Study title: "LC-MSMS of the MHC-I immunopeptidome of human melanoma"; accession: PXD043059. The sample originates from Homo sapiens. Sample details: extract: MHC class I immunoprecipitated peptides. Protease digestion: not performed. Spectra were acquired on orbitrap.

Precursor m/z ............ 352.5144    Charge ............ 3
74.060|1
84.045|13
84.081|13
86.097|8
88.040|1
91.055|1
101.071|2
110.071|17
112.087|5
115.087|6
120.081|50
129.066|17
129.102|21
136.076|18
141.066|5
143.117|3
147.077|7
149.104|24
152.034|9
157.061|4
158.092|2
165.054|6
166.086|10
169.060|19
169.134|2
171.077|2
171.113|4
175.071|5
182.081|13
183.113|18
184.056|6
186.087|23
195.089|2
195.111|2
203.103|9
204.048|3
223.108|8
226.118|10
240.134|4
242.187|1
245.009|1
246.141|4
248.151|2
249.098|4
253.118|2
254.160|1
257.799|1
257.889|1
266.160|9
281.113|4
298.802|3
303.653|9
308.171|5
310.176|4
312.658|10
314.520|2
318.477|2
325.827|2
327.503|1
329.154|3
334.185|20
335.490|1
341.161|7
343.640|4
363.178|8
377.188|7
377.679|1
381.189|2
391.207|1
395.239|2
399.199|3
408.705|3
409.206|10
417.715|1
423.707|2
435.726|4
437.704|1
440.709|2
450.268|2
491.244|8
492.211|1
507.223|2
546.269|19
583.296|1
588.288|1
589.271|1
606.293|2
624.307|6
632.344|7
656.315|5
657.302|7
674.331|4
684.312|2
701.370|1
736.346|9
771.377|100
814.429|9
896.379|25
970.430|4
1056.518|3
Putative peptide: GQVPQHKDF
Confidence in the match: 99%
Other contenders: nothing close
Formula: C47H70N14O14
Calculated monoisotopic mass: 1054.5196 Da
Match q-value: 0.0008
Protein's organism: Homo sapiens
Stretches of unproven order: G1-Q2
Assignments:
imm Q-NH3 84.045
imm K-NH3 84.081
imm D 88.040
imm Q 101.071
imm H 110.071
imm F 120.081
a2 158.092
y1 166.086
b2-NH3 169.060
b2 186.087
y6+++ 257.799
y2 281.113
y5-NH3++ 329.154
int(PQH) 363.178
y6-H2O++ 377.188
y6-NH3++ 377.679
int(HKD) 381.189
y3 409.206
y7++ 435.726
y8-NH3++ 491.244
y4 546.269
y5-H2O 656.315
y5-NH3 657.302
y5 674.331
y6 771.377